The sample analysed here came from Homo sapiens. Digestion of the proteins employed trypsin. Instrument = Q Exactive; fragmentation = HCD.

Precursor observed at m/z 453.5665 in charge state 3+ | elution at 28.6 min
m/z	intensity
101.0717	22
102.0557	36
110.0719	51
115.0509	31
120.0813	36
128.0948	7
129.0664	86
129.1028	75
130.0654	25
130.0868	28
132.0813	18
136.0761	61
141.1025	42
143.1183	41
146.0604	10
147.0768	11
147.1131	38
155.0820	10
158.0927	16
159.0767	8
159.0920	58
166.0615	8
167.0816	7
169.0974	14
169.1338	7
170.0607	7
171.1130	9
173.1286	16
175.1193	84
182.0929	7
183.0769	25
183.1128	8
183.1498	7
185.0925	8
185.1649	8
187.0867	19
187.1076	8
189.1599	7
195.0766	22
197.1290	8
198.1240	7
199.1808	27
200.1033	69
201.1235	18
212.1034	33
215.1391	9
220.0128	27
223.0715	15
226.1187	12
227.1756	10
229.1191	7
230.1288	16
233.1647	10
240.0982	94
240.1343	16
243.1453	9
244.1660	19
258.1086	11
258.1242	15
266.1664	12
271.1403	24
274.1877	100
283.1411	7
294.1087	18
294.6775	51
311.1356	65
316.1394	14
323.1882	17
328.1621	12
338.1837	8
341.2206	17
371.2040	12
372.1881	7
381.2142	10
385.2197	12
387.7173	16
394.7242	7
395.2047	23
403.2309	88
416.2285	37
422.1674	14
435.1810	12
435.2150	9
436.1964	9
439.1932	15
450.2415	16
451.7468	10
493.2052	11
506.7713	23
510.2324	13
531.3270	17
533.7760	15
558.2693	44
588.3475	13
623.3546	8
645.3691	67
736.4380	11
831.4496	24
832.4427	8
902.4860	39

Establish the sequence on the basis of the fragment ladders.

The uncharged mass of the precursor at m/z 453.5665 (3+) is 1357.678 Da.

The y series is read from the C-terminus and starts from water plus a proton (19.018):
y1 175.1193: +156.1015 = R
y2 274.1877: +99.0684 = V
y3 403.2309: +129.0432 = E
y? 645.3691: +242.1382 = a mass that would fit E + L/I, or K + N
y? 831.4496: +186.0805 = W
y? 902.4860: +71.0364 = A
From the final y ion to the whole peptide (MH+): 456.20 = an unread stretch

From these steps alone: <gap 456.20>AW<gap 242.1382>EVR.

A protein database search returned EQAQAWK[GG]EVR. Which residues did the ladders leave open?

EQAQ weighs 456.197, for the gap of 456.20.
K[GG] weighs 242.138, for the gap of 242.1382.
Its calculated mass is 1357.674 Da, and the precursor gives 1357.678.

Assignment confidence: 0.99
Peak annotations:
* 274.1877 = y2
* 240.0982 = b2-H2O
* 403.2309 = y3
* 175.1193 = y1
* 645.3691 = y4
* 311.1356 = b3-H2O
* 159.0920 = immonium W
* 558.2693 = int(WK[GG]E)
* 902.4860 = y6
* 416.2285 = y5 2+
* 102.0557 = a1
* 831.4496 = y5
* 271.1403 = int(AQA)
* 506.7713 = y7-H2O 2+
* 101.0717 = immonium Q
* 323.1882 = y4 2+
* 158.0927 = y1-NH3
* 439.1932 = b4-H2O
* 510.2324 = b5-H2O
* 385.2197 = y3-H2O
* 328.1621 = int(QAQ)
* 258.1086 = b2
* 451.7468 = y6 2+